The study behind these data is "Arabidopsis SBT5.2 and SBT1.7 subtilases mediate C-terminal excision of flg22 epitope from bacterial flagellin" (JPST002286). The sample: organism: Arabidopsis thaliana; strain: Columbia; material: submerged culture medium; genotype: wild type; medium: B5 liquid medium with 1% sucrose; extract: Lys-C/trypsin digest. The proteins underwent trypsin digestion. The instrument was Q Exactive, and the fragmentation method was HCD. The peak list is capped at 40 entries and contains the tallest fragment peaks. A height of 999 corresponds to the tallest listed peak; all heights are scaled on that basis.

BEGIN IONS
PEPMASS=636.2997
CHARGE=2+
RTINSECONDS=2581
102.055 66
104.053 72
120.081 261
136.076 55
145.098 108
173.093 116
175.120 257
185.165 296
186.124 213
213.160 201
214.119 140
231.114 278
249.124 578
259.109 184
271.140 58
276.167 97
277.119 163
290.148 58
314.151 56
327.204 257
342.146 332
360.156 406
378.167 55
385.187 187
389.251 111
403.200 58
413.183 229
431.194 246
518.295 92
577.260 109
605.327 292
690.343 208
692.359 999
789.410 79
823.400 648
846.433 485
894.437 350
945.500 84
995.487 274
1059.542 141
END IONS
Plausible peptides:
- EFTAMSSELTR [99%]
Formula: C53H86N14O20S | Precursor mass error: -1.2 ppm | Share of listed intensity explained: 61% | Bond coverage: 9 of 10 | Order taken from the database: E1-F2
Fragment annotation:
692.359,y6
823.400,y7
249.124,a2
360.156,b3-H2O
894.437,y8
605.327,y5
995.487,y9
120.081,imm(F)
175.120,y1
431.194,b4-H2O
259.109,b2-H2O
277.119,b2
173.093,int(TA)
389.251,y3
145.098,int(TA-CO)
276.167,y2
518.295,y4
104.053,imm(M)
102.055,a1
403.200,y7-H2O²⁺
378.167,b3
Probable co-eluting peptide: LVNVGVLTGEDR, 2+, precursor 636.35. Ions: b2 213.160, y2 290.148, b3 327.204, y5 577.260, y6 690.343, y7 789.410, y8 846.433, y9 945.500, y10 1059.542